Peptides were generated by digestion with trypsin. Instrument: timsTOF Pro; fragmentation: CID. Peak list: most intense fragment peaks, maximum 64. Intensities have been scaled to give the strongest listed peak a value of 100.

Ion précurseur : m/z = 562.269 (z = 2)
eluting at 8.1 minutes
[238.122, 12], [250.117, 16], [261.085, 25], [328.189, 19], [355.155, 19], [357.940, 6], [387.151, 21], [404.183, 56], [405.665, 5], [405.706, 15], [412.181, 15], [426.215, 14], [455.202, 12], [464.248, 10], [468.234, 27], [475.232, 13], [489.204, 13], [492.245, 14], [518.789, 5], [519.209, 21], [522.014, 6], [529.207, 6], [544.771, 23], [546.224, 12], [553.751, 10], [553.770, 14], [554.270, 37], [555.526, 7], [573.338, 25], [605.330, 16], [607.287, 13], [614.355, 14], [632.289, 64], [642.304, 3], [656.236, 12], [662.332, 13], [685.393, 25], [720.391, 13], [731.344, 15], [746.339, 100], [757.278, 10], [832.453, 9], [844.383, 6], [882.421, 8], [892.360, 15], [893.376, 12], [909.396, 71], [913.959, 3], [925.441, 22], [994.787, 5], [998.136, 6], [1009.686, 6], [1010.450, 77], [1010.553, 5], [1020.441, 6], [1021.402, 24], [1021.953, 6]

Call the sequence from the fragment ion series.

Neutral precursor mass: 1122.523 Da, from m/z 562.269 at charge 2+.

The y series goes from the C-terminus, and its starting value is water plus a proton (19.018):
y? 404.183: +385.165 = a stretch of undetermined residues
y? 519.209: +115.026 = D
y? 632.289: +113.080 = L/I
y? 746.339: +114.050 = N
y? 909.396: +163.057 = Y
y? 1010.450: +101.054 = T
Spacing between the final y ion and MH+: 113.08 = L/I

We read the b series from the N-terminus, starting from a proton (1.007):
b? 492.245: +491.238 = a stretch of undetermined residues
b? 605.330: +113.085 = L/I

Result: LTYNLD[gap 385.165], incomplete where a mass is shown. L stands for leucine or isoleucine, which have the same mass.

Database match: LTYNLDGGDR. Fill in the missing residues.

385.165 Da is GGDR, whose residues add up to 385.171.
Its calculated mass is 1122.531 Da, and the precursor gives 1122.523.

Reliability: 99%
Fragment ions: 387.15 y4-NH3, 404.18 y4, 455.20 y8²⁺, 464.25 a4, 492.25 b4, 519.21 y5, 553.75 precursor-NH3²⁺, 605.33 b5, 632.29 y6, 746.34 y7, 892.36 y8-NH3, 909.40 y8, 1010.45 y9